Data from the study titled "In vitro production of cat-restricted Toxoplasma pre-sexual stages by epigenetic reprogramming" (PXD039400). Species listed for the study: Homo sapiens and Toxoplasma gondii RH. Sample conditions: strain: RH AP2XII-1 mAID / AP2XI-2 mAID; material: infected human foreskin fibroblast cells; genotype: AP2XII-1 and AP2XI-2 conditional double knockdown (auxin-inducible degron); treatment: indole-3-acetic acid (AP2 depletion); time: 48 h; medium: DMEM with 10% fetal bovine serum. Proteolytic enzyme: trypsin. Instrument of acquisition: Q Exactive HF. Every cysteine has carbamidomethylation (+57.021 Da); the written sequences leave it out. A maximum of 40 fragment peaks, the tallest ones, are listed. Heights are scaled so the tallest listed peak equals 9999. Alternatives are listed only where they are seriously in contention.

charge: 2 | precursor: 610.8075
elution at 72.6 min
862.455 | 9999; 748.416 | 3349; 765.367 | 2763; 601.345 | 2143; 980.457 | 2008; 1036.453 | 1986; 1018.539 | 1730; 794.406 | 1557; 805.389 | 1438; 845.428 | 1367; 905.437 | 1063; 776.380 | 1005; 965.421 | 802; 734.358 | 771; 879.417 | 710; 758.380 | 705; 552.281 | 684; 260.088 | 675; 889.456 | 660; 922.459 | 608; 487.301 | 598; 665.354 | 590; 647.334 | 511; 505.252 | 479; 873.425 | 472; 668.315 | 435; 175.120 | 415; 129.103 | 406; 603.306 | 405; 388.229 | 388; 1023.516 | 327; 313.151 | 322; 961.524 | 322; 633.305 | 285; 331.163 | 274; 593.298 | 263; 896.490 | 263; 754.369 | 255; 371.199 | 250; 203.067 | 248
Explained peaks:
  175.12 y1 +R
  388.23 y3 +NV
  487.30 y4 +V
  601.35 y5 +N
  748.42 y6 +F
  862.46 y7 +N
  961.52 y8 +V
  1018.54 y9 +G
  203.07 b2 +SD
  260.09 b3 +G
  845.43 y7-NH3
Sequences that fit:
#1 SDGVNFNVNVR (very strong)
Cleavages seen: 8 of 10; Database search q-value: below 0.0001; Precursor neutral mass: 1219.600 Da